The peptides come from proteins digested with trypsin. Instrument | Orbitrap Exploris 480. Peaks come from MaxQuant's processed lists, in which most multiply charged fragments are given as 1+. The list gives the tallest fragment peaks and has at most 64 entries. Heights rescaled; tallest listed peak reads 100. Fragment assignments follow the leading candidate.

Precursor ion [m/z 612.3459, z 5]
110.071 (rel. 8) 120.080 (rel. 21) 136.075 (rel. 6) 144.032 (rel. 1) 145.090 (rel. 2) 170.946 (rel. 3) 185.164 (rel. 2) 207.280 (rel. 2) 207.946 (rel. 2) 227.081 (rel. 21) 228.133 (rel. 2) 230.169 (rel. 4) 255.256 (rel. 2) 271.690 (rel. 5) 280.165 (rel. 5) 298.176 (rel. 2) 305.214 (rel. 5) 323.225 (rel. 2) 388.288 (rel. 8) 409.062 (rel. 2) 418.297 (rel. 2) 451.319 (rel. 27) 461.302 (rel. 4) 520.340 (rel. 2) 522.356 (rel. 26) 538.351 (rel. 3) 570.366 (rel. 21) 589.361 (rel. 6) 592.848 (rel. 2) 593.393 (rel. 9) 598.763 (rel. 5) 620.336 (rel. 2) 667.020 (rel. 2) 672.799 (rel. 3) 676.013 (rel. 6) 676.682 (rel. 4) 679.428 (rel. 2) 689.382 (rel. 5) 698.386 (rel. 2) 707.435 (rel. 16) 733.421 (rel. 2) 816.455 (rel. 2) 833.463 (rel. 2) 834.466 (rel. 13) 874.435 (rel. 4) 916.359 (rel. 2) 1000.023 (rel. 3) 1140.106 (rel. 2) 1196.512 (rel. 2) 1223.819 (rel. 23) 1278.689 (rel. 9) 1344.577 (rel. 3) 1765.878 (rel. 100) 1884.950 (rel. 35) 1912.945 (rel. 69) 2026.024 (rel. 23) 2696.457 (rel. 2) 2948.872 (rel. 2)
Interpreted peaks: 1765.878 is b13; 1912.945 is b14; 1884.950 is a14; 451.319 is y1; 522.356 is y2; 2026.024 is b15; 120.080 is imm F; 570.366 is b2; 707.435 is y4; 593.393 is y3; 1278.689 is b8; 110.071 is imm H; 676.013 is b15+++; 305.214 is intact tag; 689.382 is b9++; 874.435 is b13-H2O++; 228.133 is int(IN)
Match: HK(tmtpro)PEFTPHVDTGDFIIVINAAK(tmtpro)
Est. probability: 0.90
Alternative assignments: none
Error: -0.4 ppm
Cleavages seen: 10 of 21
Residues the ladder does not order: H1-K2, P3-H8, D10-D13, I16-I18